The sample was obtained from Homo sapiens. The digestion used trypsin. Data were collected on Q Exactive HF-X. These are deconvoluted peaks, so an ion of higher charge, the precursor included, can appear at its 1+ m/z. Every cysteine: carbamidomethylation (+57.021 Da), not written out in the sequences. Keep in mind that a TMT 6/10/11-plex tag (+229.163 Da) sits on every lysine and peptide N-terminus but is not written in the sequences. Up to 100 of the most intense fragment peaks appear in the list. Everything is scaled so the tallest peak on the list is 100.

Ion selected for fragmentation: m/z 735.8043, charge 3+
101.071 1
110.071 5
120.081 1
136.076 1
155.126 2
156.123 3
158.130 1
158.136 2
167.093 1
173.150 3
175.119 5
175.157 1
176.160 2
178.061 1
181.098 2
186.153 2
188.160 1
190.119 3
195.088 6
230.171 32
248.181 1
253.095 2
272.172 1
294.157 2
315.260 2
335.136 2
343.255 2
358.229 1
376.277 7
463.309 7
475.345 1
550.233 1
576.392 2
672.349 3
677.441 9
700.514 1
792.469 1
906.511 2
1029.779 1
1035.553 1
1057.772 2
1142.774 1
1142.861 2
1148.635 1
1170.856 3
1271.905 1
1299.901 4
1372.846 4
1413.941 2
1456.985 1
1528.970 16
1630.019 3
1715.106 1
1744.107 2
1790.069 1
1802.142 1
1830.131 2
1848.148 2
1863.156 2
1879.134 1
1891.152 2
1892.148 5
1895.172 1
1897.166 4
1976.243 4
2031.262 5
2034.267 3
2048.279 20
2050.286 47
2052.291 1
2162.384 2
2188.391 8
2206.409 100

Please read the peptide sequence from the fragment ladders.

Precursor m/z 735.8043, charge 3+, neutral mass 2204.391 Da.

y ions read from the C-terminal end; the starting point is water plus a proton (19.018):
y1 376.277: +357.259 = K(+229.16)
y2 463.309: +87.032 = S
y3 576.392: +113.083 = L/I
y4 677.441: +101.049 = T
y5 792.469: +115.028 = D
y6 906.511: +114.042 = N
y7 1035.553: +129.042 = E
y8 1148.635: +113.082 = L/I
y10 1863.156: +714.521 = a mass that would fit K(+229.16) + K(+229.16)
Between the last y ion and the whole peptide (MH+): 342.24 = L/I with the terminal +229.16

b series (read from the N-terminus; start 1.007, a proton):
b1 343.255: +342.248 = L/I with the terminal +229.16
b2 700.514: +357.259 = K(+229.16)
b3 1057.772: +357.258 = K(+229.16)
b4 1170.856: +113.084 = L/I
b5 1299.901: +129.045 = E
b6 1413.941: +114.040 = N
b7 1528.970: +115.029 = D
b8 1630.019: +101.049 = T
b10 1830.131: +200.112 = maybe L/I + S, or T + V; order not shown
From the last b ion to the whole peptide (MH+, less water): 357.26 = K(+229.16)

Spectrum assigned to IKKLENDTISK (calc. 2204.392 Da). The steps do not tell L from I, so the letters chosen there are not shown by the ladders.

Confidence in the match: 0.99
Labelled peaks:
376.277  y1
463.309  y2
576.392  y3
677.441  y4
792.469  y5
906.511  y6
1035.553  y7
1148.635  y8
1863.156  y10
343.255  b1
700.514  b2
1057.772  b3
1170.856  b4
1299.901  b5
1413.941  b6
1528.970  b7
1630.019  b8
1830.131  b10
315.260  a1
1029.779  a3
1142.861  a4
1271.905  a5
1802.142  a10
230.171  cleaved tag